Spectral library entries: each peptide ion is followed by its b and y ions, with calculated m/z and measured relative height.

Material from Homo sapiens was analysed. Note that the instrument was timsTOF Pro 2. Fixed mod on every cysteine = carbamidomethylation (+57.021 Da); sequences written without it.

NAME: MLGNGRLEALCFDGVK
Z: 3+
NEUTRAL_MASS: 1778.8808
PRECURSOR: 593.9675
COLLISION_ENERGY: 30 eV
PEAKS
303.203: 11.6% = y3
565.298: 12.9% = y5
725.329: 26.2% = y6
739.875: 11.9% = y13²⁺
768.385: 100.0% = y14²⁺
824.927: 31.3% = y15²⁺
838.413: 14.1% = y7
871.445: 14.1% = b8
942.483: 8.1% = b9

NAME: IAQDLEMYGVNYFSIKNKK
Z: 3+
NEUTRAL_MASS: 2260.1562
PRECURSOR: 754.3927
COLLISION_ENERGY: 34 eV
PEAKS
428.214: 78.0% = b4
514.300: 65.4% = y8²⁺
541.298: 34.0% = b5
571.322: 37.1% = y9²⁺
630.430: 60.4% = y5
649.367: 90.6% = y11²⁺
670.341: 64.2% = b6
717.462: 48.4% = y6
730.898: 100.0% = y12²⁺
796.419: 79.2% = y13²⁺
801.381: 32.7% = b7
860.940: 6.9% = y14²⁺
864.530: 56.6% = y7
917.482: 44.0% = y15²⁺
974.995: 69.2% = y16²⁺
1027.594: 29.6% = y8
1039.025: 66.7% = y17²⁺
1074.543: 47.8% = y18²⁺
1141.636: 44.0% = y9
1234.577: 34.0% = b11
1240.705: 5.7% = y10
1297.726: 51.6% = y11

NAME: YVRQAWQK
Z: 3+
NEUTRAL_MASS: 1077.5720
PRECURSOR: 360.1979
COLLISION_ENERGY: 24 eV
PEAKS
274.153: 67.2% = b4²⁺
275.171: 54.4% = y2
402.711: 49.4% = b6²⁺
408.727: 63.3% = y6²⁺
419.240: 100.0% = b3
458.262: 70.0% = y7²⁺
461.251: 56.1% = y3
532.288: 37.8% = y4
547.299: 46.1% = b4
618.336: 47.8% = b5
660.346: 47.2% = y5
804.415: 45.0% = b6
816.448: 37.8% = y6

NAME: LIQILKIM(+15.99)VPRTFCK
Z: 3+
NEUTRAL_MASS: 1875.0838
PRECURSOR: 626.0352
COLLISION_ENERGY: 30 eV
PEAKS
227.175: 27.7% = b2
355.234: 100.0% = b3
468.318: 51.1% = b4
581.402: 36.0% = b5
584.304: 66.3% = y9²⁺
648.352: 78.4% = y10²⁺
704.894: 47.7% = y11²⁺
761.436: 40.5% = y12²⁺
1054.517: 31.4% = y8
1167.601: 22.0% = y9
1408.780: 25.8% = y11

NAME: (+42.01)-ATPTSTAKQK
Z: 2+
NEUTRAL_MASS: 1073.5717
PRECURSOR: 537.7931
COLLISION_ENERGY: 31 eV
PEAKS
275.171: 65.1% = y2
403.266: 51.7% = y3
474.303: 65.8% = y4
500.235: 73.8% = b5
601.283: 67.1% = b6
662.383: 100.0% = y6
763.431: 73.1% = y7
800.415: 63.1% = b8
860.484: 63.1% = y8
928.473: 55.7% = b9
961.531: 36.2% = y9

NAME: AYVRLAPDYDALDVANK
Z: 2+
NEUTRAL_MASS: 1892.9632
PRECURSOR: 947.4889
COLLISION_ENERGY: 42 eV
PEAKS
261.156: 33.5% = y2
332.193: 42.6% = y3
431.261: 57.1% = y4
490.277: 37.8% = b4
546.288: 22.4% = y5
603.361: 50.1% = b5
659.372: 19.9% = y6
674.398: 90.9% = b6
730.409: 72.2% = y7
771.451: 22.1% = b7
845.436: 10.9% = y8
886.478: 100.0% = b8
1008.500: 52.6% = y9
1049.542: 23.9% = b9
1123.527: 29.6% = y10
1164.568: 38.1% = b10
1220.579: 30.2% = y11
1235.605: 21.4% = b11
1291.616: 8.2% = y12
1348.690: 47.1% = b12
1404.701: 16.3% = y13
1463.717: 41.7% = b13
1562.785: 19.0% = b14
1633.822: 12.7% = b15

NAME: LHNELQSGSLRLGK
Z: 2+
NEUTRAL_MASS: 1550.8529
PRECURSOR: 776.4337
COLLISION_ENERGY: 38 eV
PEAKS
251.150: 89.1% = b2
317.218: 81.5% = y3
365.193: 66.5% = b3
473.319: 50.7% = y4
494.236: 66.5% = b4
607.320: 67.8% = b5
673.436: 28.8% = y6
730.457: 16.4% = y7
735.378: 36.3% = b6
817.489: 100.0% = y8
822.410: 60.9% = b7
945.548: 43.1% = y9
966.464: 34.3% = b9
1058.632: 58.2% = y10
1079.548: 13.0% = b10
1187.674: 6.8% = y11
1301.717: 61.6% = y12

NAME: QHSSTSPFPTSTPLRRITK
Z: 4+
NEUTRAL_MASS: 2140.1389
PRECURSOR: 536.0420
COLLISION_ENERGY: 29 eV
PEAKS
353.157: 18.4% = b3
485.225: 9.1% = b9²⁺
536.335: 21.4% = y9²⁺
586.859: 36.8% = y10²⁺
628.269: 76.1% = b6
635.385: 100.0% = y11²⁺
708.920: 37.5% = y12²⁺
757.446: 31.2% = y13²⁺
872.390: 15.4% = b8

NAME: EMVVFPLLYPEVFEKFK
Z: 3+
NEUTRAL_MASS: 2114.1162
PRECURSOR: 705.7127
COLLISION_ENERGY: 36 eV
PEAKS
261.090: 35.0% = b2
294.181: 33.6% = y2
360.159: 31.6% = b3
459.227: 15.1% = b4
512.279: 31.6% = y8²⁺
593.811: 28.0% = y9²⁺
606.296: 37.2% = b5
650.353: 35.0% = y10²⁺
698.387: 18.5% = y5
703.348: 23.4% = b6
755.421: 100.0% = y12²⁺
797.456: 8.5% = y6
816.432: 26.5% = b7
828.955: 64.0% = y13²⁺
878.490: 25.0% = y14²⁺
926.498: 13.4% = y7
928.024: 23.1% = y15²⁺
929.516: 26.5% = b8
1023.551: 24.1% = y8
1186.614: 25.3% = y9
1189.633: 16.8% = b10
1299.698: 13.6% = y10
1412.782: 13.4% = y11

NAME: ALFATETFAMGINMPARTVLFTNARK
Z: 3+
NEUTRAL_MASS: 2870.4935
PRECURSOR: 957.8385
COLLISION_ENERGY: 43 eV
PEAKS
332.197: 63.4% = b3
403.234: 53.8% = b4
504.282: 68.9% = b5
633.324: 20.0% = b6
687.404: 53.1% = y12²⁺
734.372: 48.3% = b7
849.494: 49.0% = y7
881.440: 40.0% = b8
894.999: 13.8% = y16²⁺
952.477: 73.8% = b9
960.519: 52.4% = y17²⁺
996.037: 63.4% = y18²⁺
1069.572: 73.1% = y19²⁺
1083.518: 57.2% = b10
1120.096: 46.2% = y20²⁺
1184.617: 80.0% = y21²⁺
1235.141: 100.0% = y22²⁺
1270.659: 65.5% = y23²⁺
1276.748: 29.0% = y11
1344.193: 41.4% = y24²⁺